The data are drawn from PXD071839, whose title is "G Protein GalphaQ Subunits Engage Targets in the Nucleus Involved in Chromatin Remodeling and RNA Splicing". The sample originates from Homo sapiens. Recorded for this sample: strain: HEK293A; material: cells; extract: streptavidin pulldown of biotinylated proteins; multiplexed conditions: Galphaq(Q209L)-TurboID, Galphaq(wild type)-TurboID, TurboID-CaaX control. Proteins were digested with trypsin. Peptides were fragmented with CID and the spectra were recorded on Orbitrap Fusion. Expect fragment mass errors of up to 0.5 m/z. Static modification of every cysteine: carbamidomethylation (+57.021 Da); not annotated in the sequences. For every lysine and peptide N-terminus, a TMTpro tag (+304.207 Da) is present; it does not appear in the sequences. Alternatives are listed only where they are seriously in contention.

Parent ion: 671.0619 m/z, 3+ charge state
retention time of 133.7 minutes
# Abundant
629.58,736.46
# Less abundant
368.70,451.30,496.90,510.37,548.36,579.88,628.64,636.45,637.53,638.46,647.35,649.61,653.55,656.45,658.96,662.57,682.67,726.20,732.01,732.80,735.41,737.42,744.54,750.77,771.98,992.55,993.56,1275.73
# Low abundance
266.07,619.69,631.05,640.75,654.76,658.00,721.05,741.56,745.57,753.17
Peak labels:
629.58 b(9)-18^2
736.46 y(4)
368.70 y(4)^2
496.90 b(6)^2
510.37 y(7)^2
992.55 b(6)
638.46 b(9)^2
451.30 y(1)
1275.73 b(9)
771.98 b(12)-18^2
993.56 b(6)+i
579.88 b(8)-18^2
636.45 b(3)
Likeliest peptide: LAFENLPSVPTSK (fairly confident)
Mods: only the fixed ones
Calculated monoisotopic mass: 2010.1647 Da
Error: -0.4 ppm
Intensity explained: 57%
Backbone bonds with an ion: 4 of 12
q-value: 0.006
Precursor neutral mass: 2010.164 Da
Order not shown by the fragments: L1-F3, E4-L6, P7-V9, P10-S12